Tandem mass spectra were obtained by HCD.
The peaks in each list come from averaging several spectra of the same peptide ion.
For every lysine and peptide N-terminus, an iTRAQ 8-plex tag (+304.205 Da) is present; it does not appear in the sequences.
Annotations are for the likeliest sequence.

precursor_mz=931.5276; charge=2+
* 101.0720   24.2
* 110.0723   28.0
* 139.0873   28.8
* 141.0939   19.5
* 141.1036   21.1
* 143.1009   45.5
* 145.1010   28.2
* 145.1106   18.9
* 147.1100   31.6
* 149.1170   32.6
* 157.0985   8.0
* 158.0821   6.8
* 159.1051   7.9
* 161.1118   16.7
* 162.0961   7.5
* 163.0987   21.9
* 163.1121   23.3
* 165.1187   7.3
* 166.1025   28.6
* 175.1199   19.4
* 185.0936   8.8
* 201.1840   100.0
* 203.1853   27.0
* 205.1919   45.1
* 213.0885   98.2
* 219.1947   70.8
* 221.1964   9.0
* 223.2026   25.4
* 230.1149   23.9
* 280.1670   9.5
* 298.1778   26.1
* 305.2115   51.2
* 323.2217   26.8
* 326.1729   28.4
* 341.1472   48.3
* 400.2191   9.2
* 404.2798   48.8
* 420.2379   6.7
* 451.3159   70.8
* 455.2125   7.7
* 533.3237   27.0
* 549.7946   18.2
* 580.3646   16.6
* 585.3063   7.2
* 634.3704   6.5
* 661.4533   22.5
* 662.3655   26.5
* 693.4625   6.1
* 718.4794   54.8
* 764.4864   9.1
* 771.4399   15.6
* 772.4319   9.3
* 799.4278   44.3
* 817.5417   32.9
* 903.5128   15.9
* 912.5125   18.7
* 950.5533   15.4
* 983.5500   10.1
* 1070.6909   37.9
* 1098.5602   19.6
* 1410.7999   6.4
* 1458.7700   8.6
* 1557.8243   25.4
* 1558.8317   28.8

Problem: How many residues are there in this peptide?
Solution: Residue count: 11.

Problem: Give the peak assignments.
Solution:
- 451.32: y1
- 580.36: y2
- 693.46: y3
- 764.49: y4
- 950.55: y6
- 1458.77: y10
- 404.28: b1
- 533.32: b2
- 662.37: b3
- 799.43: b4
- 912.51: b5
- 983.55: b6
- 1098.56: b7
- 549.79: b7(2+)
- 585.31: b8(2+)
- 634.37: a3
- 771.44: a4
- 110.07: H immonium
- 305.21: intact tag
- 772.43: a4 M+1

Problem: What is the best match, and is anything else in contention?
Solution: VEEHIADALEK
Match confidence: very strong

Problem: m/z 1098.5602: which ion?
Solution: The peak at m/z 1098.5602 comes from b7, that is, the first 7 residues (VEEHIAD), charge 1+.

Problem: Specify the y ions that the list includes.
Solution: y1, y2, y3, y4, y6 and y10.

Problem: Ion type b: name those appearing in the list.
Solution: b1, b2, b3, b4, b5, b6, b7 and b8.